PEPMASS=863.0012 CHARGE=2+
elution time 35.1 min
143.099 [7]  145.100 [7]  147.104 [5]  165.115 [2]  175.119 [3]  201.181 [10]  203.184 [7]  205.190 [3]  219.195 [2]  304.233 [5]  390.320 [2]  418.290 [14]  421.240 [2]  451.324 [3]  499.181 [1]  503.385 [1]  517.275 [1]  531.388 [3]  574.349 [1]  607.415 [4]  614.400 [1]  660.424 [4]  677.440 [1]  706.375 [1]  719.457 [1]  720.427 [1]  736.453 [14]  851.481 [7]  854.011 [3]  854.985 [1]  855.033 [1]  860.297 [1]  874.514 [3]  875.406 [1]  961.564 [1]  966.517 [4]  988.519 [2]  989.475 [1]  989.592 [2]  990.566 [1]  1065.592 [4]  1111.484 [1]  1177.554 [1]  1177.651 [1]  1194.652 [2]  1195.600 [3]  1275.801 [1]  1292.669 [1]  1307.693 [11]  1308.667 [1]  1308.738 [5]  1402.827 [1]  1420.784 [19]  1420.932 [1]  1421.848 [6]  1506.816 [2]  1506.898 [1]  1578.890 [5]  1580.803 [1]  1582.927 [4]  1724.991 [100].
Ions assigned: [(451.324, "y1 +K[iTRAQ8plex]"), (607.415, "y2 +R"), (736.453, "y3 +E"), (851.481, "y4 +D"), (966.517, "y5 +D"), (1065.592, "y6 +V"), (1307.693, "y8 +IE"), (418.290, "b1 +[iTRAQ8plex]-L"), (531.388, "b2 +I"), (660.424, "b3 +E"), (874.514, "b5 +VD"), (503.385, "a2"), (854.011, "prec-18^2+"), (1724.991, "prec")]
Top candidate: [iTRAQ8plex]-LIEVDDERK[iTRAQ8plex] (very high, 99%)
Formula: C61[13C]14H129N19[15N]2O24 | Calculated mass: 1723.9930 Da | Error: -3.0 ppm | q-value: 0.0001 | Protein match: Small ribosomal subunit protein eS6 (RPS6, P62753) | Position in protein: 15-23 | Organism: Homo sapiens | Measured neutral mass: 1723.988 Da

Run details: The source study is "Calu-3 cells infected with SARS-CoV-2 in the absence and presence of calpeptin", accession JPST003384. The sample originates from Homo sapiens. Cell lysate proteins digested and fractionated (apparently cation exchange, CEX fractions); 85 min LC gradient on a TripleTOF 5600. Sample details: strain: Calu-3; material: cells. Peptides were generated by digestion with trypsin. The data come from TripleTOF 5600.